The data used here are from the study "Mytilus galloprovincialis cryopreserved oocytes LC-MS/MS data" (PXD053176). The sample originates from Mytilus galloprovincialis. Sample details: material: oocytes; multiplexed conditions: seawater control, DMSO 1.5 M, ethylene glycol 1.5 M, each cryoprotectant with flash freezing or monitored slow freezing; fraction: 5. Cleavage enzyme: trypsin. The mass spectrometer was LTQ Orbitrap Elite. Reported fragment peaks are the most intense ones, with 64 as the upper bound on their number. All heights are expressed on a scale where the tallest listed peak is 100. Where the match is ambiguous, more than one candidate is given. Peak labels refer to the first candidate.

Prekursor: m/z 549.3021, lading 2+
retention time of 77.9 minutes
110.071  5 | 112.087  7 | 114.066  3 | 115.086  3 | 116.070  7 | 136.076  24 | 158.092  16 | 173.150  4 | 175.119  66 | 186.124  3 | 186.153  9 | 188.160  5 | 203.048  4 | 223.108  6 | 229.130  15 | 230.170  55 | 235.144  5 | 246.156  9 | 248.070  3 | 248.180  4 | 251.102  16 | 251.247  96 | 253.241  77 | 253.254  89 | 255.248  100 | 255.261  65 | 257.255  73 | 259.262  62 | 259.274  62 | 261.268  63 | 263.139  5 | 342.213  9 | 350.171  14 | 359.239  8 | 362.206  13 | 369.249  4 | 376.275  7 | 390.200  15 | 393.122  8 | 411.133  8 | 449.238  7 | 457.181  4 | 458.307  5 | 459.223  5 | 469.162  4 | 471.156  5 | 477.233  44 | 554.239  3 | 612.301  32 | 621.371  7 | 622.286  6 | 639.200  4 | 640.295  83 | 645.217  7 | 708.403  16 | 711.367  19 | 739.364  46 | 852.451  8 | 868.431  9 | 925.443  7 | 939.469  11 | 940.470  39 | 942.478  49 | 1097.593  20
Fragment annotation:
m/z 175.119: y1 +R
m/z 246.156: y2 +A
m/z 359.239: y3 +L
m/z 458.307: y4 +V
m/z 621.371: y5 +Y
m/z 708.403: y6 +S
m/z 390.200: b1 +[TMT6plex]-C[Carbamidomethyl]
m/z 477.233: b2 +S
m/z 640.295: b3 +Y
m/z 739.364: b4 +V
m/z 852.451: b5 +L
m/z 158.092: y1-NH3
m/z 229.130: y2-NH3
m/z 342.213: y3-NH3
m/z 459.223: b2-H2O
m/z 622.286: b3-H2O
m/z 362.206: a1
m/z 449.238: a2
m/z 612.301: a3
m/z 711.367: a4
m/z 1097.593: p
m/z 350.171: SYV internal
m/z 112.087: Imm-R-NH3
m/z 136.076: Imm-Y
m/z 230.170: cleaved tag
Likeliest peptide: [TMT6plex]-C[Carbamidomethyl]SYVLAR
Confidence in the match: 99%
Mods: a TMT 6/10/11-plex tag on the N-terminus and carbamidomethylation on C1
Theoretical neutral mass: 1096.5902 Da
Explained intensity: 37%
Cleavages seen: 6 of 6
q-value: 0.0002
Measured neutral mass: 1096.590 Da
Order not shown by the fragments: none